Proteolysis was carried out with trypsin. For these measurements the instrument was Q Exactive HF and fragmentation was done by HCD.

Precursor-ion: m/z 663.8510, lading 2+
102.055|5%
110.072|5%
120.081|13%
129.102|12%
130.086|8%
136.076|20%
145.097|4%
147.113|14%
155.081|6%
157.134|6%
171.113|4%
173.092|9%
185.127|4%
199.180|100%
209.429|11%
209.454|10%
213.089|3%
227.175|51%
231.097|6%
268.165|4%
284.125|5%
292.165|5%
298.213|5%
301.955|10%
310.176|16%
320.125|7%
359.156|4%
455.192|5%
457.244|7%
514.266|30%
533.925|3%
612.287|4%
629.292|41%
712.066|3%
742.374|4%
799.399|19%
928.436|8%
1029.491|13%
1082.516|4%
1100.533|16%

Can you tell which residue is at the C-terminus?
K, lysine.

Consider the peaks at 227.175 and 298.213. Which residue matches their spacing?
Here the gap is 71.038, a match for alanine (A) with its residue mass of 71.037.

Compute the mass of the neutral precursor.
Evaluating 2 × (m/z − 1.00728) gives 1325.687 Da.

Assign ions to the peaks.
147.113,y1 +K
310.176,y2 +Y
457.244,y3 +F
514.266,y4 +G
629.292,y5 +N[Deamidated]
742.374,y6 +I
799.399,y7 +G
928.436,y8 +E
1029.491,y9 +T
1100.533,y10 +A
227.175,b2 +IL
298.213,b3 +A
129.102,y1-H2O
130.086,y1-NH3
292.165,y2-H2O
1082.516,y10-H2O
199.180,a2
145.097,internal-AT-CO
155.081,internal-AT-H2O
157.134,internal-LA-CO
171.113,internal-GI
173.092,internal-AT
185.127,internal-LA
213.089,internal-TE-H2O
231.097,internal-TE
320.125,internal-N[Deamidated]GF
359.156,internal-ATEG
102.055,imm E
120.081,imm F
136.076,imm Y

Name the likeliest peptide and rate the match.
ILATEGIN[Deamidated]GFYK [near certain, 99%]

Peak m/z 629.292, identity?
m/z 629.292 = y5; the last 5 residues (NGFYK), charge 1+.

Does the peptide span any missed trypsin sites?
Count: 0.

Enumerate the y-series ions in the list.
y1, y2, y3, y4, y5, y6, y7, y8, y9 and y10.